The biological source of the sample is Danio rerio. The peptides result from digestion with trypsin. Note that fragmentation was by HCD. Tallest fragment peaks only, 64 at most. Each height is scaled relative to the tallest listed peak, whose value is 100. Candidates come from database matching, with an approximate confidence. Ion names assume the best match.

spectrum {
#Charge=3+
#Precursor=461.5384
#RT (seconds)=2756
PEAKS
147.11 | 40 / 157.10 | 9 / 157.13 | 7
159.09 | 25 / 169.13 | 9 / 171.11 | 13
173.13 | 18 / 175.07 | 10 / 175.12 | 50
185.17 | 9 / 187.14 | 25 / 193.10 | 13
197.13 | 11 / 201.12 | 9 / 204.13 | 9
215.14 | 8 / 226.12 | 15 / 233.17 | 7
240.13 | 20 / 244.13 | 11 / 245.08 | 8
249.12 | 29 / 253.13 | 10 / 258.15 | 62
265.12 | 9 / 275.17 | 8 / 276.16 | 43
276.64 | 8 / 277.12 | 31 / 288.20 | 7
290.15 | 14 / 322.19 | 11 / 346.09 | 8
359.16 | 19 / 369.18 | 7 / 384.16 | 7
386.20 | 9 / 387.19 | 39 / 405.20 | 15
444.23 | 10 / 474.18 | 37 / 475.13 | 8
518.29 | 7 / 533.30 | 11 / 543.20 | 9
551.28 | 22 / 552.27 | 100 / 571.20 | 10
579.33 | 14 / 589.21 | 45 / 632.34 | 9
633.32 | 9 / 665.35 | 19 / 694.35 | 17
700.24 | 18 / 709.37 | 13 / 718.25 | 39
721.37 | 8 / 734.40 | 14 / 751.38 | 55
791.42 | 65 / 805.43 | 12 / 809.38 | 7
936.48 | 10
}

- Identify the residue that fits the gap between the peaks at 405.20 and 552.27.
  Here the gap is 147.07, a match for phenylalanine (F) with its residue mass of 147.07.

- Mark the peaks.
  y4 = 552.27, y2-H2O = 258.15, b5 = 589.21, y2 = 276.16, y1 = 147.11, y3-H2O = 387.19, b6 = 718.25, b4 = 474.18, b3 = 359.16, y5 = 665.35, b6-H2O = 700.24, b2-H2O = 226.12, y3 = 405.20, b2 = 244.13, b5-H2O = 571.20, int(DDDE) = 475.13, y4²⁺ = 276.64, int(DDD) = 346.09

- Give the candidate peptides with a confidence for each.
  DKDDDEIFEQ[+0.9840]K [0.98]

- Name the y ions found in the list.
  y1, y2, y3, y4 and y5.

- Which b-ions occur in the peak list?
  b2, b3, b4, b5 and b6.

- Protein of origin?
  Eukaryotic translation initiation factor 4 gamma 1a isoform X1 (eif4g1a, A0A8M3B020), residues 877 to 887.

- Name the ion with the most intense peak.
  m/z 552.27 is due to y4, that is, the last 4 residues (FEQK), charge 1+.